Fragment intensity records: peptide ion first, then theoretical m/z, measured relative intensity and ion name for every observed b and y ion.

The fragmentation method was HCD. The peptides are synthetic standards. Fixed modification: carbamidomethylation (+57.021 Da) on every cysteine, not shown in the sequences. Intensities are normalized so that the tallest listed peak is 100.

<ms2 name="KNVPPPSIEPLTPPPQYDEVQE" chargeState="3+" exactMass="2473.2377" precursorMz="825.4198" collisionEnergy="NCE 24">
<mz_array>148.060 276.119 342.214 375.187 481.769 530.295 586.837 637.361 685.888 833.488 962.531 1050.536 1100.070 1104.484 1164.099 1201.537 1273.715</mz_array>
<intensity_array>68 84 31 10 18 7 19 100 9 18 48 66 26 20 13 62 54</intensity_array>
<ann>"y1" "y2" "b3" "y3" "b9++" "b10++" "b11++" "b12++" "b13++" "b8" "b9" "b19++" "b20++" "y9" "b21++" "y10" "b12"</ann>
</ms2>

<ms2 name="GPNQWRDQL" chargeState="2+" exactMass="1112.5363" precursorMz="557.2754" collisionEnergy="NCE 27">
<mz_array>132.102 155.081 491.728 528.765 531.289 717.368 845.426 959.469</mz_array>
<intensity_array>32 31 39 23 25 100 53 59</intensity_array>
<ann>"y1" "b2" "b8++" "y8++" "y4" "y5" "y6" "y7"</ann>
</ms2>

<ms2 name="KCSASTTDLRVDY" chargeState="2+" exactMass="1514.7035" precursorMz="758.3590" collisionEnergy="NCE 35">
<mz_array>182.081 289.133 297.108 376.165 396.177 447.202 534.234 552.278 560.774 610.309 635.282 665.362 667.822 736.329 780.389 851.356 881.436 982.484 1069.516 1140.553 1227.585 1387.616</mz_array>
<intensity_array>5 29 4 5 1 6 3 9 5 2 2 100 12 1 8 13 11 15 26 19 51 25</intensity_array>
<ann>"y1" "b2" "y2" "b3" "y3" "b4" "b5" "y4" "b10++" "b11++" "b6" "y5" "b12++" "b7" "y6" "b8" "y7" "y8" "y9" "y10" "y11" "y12"</ann>
</ms2>